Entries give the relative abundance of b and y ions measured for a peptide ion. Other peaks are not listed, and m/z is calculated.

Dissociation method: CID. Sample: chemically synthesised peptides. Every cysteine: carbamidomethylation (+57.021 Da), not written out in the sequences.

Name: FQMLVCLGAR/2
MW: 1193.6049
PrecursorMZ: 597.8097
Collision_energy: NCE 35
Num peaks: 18
246.156 7 y2
276.134 43 b2
303.178 10 y3
407.175 20 b3
416.262 7 y4
460.246 5 y8²⁺
520.259 18 b4
524.276 7 y9²⁺
576.292 66 y5
619.327 22 b5
675.361 44 y6
779.358 5 b6
788.445 36 y7
892.442 10 b7
919.485 100 y8
949.463 6 b8
1020.501 3 b9
1047.544 9 y9

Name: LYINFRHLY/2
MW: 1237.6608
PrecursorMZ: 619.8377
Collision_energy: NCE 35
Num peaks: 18
277.155 18 b2
295.165 10 y2
390.239 4 b3
425.222 4 y6²⁺
432.224 6 y3
472.759 52 b7²⁺
481.764 43 y7²⁺
504.282 3 b4
529.301 100 b8²⁺
563.296 18 y8²⁺
588.325 15 y4
651.350 2 b5
735.394 14 y5
807.451 11 b6
849.437 39 y6
944.510 33 b7
962.521 22 y7
1057.594 2 b8

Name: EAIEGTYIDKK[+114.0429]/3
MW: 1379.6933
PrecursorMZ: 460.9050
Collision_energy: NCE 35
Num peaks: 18
201.087 2 b2
252.642 4 y3²⁺
261.156 6 y1
309.184 12 y4²⁺
314.171 2 b3
389.251 5 y2
390.716 32 y5²⁺
441.240 21 y6²⁺
443.214 16 b4
469.751 80 y7²⁺
504.278 25 y3
534.272 100 y8²⁺
590.814 13 y9²⁺
601.283 3 b6
617.362 18 y4
626.333 2 y10²⁺
764.346 4 b7
780.425 6 y5

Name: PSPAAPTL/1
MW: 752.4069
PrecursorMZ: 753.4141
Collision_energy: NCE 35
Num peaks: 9
282.145 3 b3
330.202 26 y3
353.182 7 b4
401.239 11 y4
424.219 76 b5
521.272 4 b6
569.329 100 y6
622.320 14 b7
656.361 3 y7

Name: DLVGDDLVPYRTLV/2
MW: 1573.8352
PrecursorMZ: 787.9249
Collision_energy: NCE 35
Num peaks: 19
328.187 1 b3
488.319 2 y4
500.235 4 b5
615.262 2 b6
651.382 1 y5
672.843 5 b12²⁺
673.869 3 y12²⁺
728.346 9 b7
729.385 19 b13²⁺
730.411 18 y13²⁺
748.435 100 y6
827.415 51 b8
847.504 9 y7
960.588 2 y8
1075.615 1 y9
1087.531 2 b10
1243.632 2 b11
1247.663 4 y11
1344.679 2 b12

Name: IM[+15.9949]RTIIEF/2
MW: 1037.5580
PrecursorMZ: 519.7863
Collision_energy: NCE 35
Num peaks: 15
166.086 31 y1
261.127 2 b2
295.129 19 y2
316.183 1 b5²⁺
372.725 10 b6²⁺
408.213 10 y3
417.228 6 b3
437.247 100 b7²⁺
463.244 1 y7²⁺
622.345 2 y5
631.360 24 b5
744.444 86 b6
778.446 7 y6
873.486 61 b7
925.481 3 y7

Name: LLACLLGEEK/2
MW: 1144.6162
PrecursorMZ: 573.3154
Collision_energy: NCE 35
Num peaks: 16
227.175 20 b2
276.155 6 y2
298.213 5 b3
405.198 4 y3
458.243 7 b4
460.231 15 y8²⁺
462.219 33 y4
516.773 5 y9²⁺
684.411 19 b6
688.388 13 y6
741.433 4 b7
848.418 25 y7
870.475 6 b8
919.455 100 y8
999.518 4 b9
1032.539 5 y9

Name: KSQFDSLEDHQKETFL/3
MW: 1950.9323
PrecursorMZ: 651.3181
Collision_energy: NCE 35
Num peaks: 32
216.134 2 b2
279.170 6 y2
344.193 2 b3
380.218 1 y3
451.740 18 y7²⁺
491.261 2 b4
509.261 10 y4
573.775 5 y9²⁺
594.270 8 b10²⁺
606.288 14 b5
630.317 12 y10²⁺
637.356 9 y5
658.299 10 b11²⁺
673.833 11 y11²⁺
693.320 4 b6
722.347 13 b12²⁺
731.346 5 y12²⁺
765.414 8 y6
786.868 17 b13²⁺
804.881 12 y13²⁺
806.404 8 b7
837.392 32 b14²⁺
868.910 6 y14²⁺
902.473 12 y7
910.926 30 b15²⁺
912.426 100 y15²⁺
935.447 8 b8
1017.500 3 y8
1050.474 12 b9
1146.543 1 y9
1187.533 2 b10
1315.591 1 b11